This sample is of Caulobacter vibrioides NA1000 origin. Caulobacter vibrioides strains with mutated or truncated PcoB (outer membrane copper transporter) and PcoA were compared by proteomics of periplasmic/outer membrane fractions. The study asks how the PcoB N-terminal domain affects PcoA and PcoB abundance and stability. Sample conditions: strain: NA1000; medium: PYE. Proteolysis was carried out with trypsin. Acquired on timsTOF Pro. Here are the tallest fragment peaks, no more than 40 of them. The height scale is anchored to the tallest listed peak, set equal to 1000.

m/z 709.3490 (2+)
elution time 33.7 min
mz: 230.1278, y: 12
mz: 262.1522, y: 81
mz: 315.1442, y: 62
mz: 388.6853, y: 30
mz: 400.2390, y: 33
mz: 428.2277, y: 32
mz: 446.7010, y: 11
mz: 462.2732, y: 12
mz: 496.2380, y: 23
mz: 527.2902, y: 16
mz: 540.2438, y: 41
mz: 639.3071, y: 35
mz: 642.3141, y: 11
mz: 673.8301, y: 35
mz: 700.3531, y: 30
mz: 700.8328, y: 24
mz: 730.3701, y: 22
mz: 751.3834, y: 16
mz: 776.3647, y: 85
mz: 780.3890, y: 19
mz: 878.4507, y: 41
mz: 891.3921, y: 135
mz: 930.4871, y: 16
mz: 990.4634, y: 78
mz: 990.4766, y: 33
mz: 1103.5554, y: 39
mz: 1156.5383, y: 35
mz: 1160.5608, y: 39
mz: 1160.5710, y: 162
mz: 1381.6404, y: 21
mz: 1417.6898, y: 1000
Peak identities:
| m/z | ion |
|---|---|
| 262.1522 | y2 +SR |
| 540.2438 | y4 +YD |
| 639.3071 | y5 +V |
| 776.3647 | y6 +H |
| 388.6853 | y6++ |
| 891.3921 | y7 +D |
| 990.4634 | y8 +V |
| 1103.5554 | y9 +L |
| 1160.5710 | y10 +G |
| 673.8301 | y11++ +W |
| 315.1442 | b3 +AWG |
| 428.2277 | b4 +L |
| 527.2902 | b5 +V |
| 642.3141 | b6 +D |
| 878.4507 | b8 +HV |
| 1156.5383 | b10 +YD |
| 230.1278 | a2 |
| 700.3531 | prec-H2O++ |
| 700.8328 | prec-NH3++ |
| 1417.6898 | prec |
Ranked matches:
1. AWGLVDHVYDSR (0.99)
Modifications: none
Theoretical neutral mass: 1416.6786 Da
Precursor error: +3.4 ppm
Matched intensity: 89%
Cleavages seen: 9 of 11
From protein: ATP-dependent Clp protease proteolytic subunit (clpP, B8GX16)
Order taken from the database: Y9-D10, S11-R12